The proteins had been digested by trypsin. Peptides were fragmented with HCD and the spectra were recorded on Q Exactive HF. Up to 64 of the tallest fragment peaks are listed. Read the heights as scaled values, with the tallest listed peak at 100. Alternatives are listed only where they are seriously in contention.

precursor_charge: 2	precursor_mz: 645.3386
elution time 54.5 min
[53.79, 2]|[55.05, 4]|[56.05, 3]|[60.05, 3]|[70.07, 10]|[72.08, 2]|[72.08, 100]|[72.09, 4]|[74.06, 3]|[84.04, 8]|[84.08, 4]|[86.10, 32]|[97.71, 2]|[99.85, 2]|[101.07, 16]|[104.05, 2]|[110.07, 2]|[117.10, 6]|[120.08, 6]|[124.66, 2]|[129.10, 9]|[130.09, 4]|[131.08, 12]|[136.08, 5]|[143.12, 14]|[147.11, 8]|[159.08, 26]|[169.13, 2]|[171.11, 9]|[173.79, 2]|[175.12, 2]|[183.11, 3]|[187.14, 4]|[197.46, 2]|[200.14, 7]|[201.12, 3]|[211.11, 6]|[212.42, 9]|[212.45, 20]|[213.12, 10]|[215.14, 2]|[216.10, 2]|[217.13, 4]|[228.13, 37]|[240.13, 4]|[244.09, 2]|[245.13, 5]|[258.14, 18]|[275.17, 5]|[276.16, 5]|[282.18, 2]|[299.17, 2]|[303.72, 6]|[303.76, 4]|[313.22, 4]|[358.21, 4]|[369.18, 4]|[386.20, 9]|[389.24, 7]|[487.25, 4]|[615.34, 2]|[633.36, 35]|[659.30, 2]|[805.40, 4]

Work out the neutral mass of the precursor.
1288.663 Da, found by subtracting 1.00728 from the m/z and multiplying the difference by 2.

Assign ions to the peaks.
y1 = 147.11, y2 = 276.16, y3 = 389.24, y5 = 633.36, y7 = 805.40, b2 = 159.08, b3 = 258.14, b4 = 386.20, y1-H2O = 129.10, y1-NH3 = 130.09, y5-H2O = 615.34, b3-H2O = 240.13, b4-NH3 = 369.18, a1 = 60.05, a2 = 131.08, int AV-CO = 143.12, int AV = 171.11, int VQ-CO = 200.14, int PF-CO = 217.13, int VQ = 228.13, int PF = 245.13, int AVQ = 299.17, int PFL = 358.21, int PFLE = 487.25, immonium P = 70.07, immonium V = 72.08, immonium E-H2O = 84.04, immonium K-NH3 = 84.08, immonium L/I = 86.10, immonium Q = 101.07, immonium F = 120.08

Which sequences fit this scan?
SAVQVGDPFLEK (prob. 0.99)

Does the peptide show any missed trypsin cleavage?
No.

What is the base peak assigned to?
The annotation at m/z 72.08 is immonium V, which stands for the immonium ion of valine.

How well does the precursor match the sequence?
Calc. m/z 645.3404, error -2.8 ppm.

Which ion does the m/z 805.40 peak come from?
The peak at m/z 805.40 comes from y7, that is, the last 7 residues (GDPFLEK), charge 1+.